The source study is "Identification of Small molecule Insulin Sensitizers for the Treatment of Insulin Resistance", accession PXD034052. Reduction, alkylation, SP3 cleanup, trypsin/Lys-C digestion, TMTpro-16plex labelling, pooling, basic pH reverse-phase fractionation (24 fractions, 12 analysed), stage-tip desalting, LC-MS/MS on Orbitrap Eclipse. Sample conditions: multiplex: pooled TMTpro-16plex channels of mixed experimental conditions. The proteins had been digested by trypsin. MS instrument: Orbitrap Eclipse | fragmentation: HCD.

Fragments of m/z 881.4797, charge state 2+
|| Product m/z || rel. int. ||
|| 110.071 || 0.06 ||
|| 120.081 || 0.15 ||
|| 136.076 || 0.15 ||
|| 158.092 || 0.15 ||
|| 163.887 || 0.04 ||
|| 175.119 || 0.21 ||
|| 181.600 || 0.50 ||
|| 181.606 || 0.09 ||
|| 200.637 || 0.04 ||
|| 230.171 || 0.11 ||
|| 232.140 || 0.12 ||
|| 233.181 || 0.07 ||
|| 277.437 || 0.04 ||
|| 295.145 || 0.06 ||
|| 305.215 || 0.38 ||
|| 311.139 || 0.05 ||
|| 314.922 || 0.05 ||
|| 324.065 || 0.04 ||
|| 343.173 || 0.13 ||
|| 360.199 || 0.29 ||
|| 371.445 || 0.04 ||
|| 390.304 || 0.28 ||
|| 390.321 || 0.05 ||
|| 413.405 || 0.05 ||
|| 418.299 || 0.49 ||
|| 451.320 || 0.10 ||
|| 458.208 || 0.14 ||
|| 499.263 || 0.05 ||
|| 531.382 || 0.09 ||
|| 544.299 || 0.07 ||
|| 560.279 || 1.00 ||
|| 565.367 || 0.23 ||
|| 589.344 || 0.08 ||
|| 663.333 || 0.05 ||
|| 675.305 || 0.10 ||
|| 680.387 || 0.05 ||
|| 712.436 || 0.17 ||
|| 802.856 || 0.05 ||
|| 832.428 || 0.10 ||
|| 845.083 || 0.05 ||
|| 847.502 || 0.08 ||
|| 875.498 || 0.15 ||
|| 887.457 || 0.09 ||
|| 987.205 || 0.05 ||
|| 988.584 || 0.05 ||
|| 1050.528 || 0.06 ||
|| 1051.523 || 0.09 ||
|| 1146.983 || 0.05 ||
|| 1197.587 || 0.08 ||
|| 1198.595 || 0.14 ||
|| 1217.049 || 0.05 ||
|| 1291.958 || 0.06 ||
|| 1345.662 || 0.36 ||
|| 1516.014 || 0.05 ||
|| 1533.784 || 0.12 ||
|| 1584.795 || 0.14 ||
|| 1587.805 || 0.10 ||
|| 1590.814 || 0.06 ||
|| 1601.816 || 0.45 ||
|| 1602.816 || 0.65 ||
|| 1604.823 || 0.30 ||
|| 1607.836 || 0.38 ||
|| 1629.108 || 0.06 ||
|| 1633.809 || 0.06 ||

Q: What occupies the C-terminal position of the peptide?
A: R, arginine.

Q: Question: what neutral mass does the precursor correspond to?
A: It is 1760.945 Da, since (m/z − 1.00728) × 2 gives that value.

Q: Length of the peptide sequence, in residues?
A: It has 12 residues.

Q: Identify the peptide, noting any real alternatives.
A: [TMTpro]-IFFYLVDAEQGR (very high, 99%)

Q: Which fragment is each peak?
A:
  560.28 y5
  418.30 b1
  305.22 whole tag
  360.20 y3
  390.30 a1
  565.37 b2
  175.12 y1
  712.44 b3
  875.50 b4
  158.09 y1-NH3
  120.08 F immonium
  136.08 Y immonium
  458.21 int FFY
  343.17 y3-NH3
  232.14 y2
  675.31 y6
  887.46 y8
  1197.59 y10
  847.50 a4
  1050.53 y9
  295.15 int FF
  988.58 b5
  311.14 int FY